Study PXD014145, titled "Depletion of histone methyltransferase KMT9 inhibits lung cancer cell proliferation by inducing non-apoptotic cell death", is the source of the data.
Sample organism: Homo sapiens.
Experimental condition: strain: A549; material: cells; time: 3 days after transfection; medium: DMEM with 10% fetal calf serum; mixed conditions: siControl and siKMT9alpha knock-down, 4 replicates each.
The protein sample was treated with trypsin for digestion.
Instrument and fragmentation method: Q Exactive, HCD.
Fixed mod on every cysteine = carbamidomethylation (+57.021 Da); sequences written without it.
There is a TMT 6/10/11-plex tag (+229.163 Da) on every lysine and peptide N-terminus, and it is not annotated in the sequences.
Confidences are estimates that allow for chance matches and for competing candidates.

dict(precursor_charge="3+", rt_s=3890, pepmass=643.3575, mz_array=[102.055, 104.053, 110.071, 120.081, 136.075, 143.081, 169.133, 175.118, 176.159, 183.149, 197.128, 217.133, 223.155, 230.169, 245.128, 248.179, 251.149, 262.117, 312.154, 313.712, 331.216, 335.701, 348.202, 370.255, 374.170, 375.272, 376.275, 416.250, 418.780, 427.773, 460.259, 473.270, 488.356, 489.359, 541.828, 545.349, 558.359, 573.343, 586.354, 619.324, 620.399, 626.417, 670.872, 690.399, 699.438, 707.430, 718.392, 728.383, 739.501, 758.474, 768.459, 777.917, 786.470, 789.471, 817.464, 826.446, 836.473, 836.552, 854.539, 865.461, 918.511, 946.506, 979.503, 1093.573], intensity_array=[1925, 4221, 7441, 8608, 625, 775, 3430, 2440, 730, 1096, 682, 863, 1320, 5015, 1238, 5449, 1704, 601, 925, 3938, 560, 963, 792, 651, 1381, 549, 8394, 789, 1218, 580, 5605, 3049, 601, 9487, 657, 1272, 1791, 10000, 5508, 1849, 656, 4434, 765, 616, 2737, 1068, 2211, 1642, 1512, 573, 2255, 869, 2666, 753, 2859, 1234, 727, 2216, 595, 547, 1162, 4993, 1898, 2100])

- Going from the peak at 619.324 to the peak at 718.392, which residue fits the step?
  The distance between the peaks is 99.068, which fits the residue mass of valine (V), 99.068.

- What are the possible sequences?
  {"STNSVFGGLESMIK": 0.99}

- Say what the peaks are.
  102.06 is E immonium, 104.05 is M immonium, 120.08 is F immonium, 230.17 is whole tag, 262.12 is internal-FGG, 376.28 is y1, 489.36 is y2, 619.32 is b4, 620.40 is y3, 690.40 is y4-NH3, 707.43 is y4, 718.39 is b5, 836.47 is y5, 865.46 is b6, 979.50 is b8
Likely co-fragmented peptide: TEIPFEFPLHLK (3+), giving 460.26 is b2, 573.34 is b3, 626.42 is y3, 739.50 is y4, 817.46 is b5, 836.55 is y5, 946.51 is b6, 1093.57 is b7